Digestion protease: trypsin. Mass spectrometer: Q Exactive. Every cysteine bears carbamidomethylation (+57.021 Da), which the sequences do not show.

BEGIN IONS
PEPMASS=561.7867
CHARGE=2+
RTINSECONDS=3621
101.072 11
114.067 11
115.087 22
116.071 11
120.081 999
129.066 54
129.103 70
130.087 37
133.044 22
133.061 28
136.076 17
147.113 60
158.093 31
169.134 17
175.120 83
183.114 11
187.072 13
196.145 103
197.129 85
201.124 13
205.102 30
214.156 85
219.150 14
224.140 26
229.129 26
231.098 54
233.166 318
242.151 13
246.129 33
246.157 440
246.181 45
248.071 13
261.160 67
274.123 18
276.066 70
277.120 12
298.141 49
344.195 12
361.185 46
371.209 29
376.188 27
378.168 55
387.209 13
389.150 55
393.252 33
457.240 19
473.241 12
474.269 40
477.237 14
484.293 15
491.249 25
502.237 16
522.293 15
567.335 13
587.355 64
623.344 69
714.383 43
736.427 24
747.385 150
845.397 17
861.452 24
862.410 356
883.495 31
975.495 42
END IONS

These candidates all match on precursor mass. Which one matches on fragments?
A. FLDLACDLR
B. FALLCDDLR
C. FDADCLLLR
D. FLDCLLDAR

D: FLDCLLDAR. Matched b and y fragment ions: 6 for A, 2 for B, 2 for C and 10 for D.

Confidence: confident
Interpreted peaks: 120.081 [imm F] | 133.044 [imm C(cam)] | 158.093 [y1-NH3] | 175.120 [y1] | 187.072 [int(DA)] | 229.129 [y2-NH3] | 233.166 [a2] | 246.129 [int(CL-CO)] | 246.157 [y2] | 248.071 [int(DC-CO)] | 261.160 [b2] | 274.123 [int(CL)] | 276.066 [int(DC)] | 361.185 [y3] | 376.188 [b3] | 387.209 [int(CLL)] | 389.150 [int(LDC)] | 457.240 [y4-NH3] | 474.269 [y4] | 502.237 [int(LDCL)] | 587.355 [y5] | 747.385 [y6] | 862.410 [y7] | 975.495 [y8]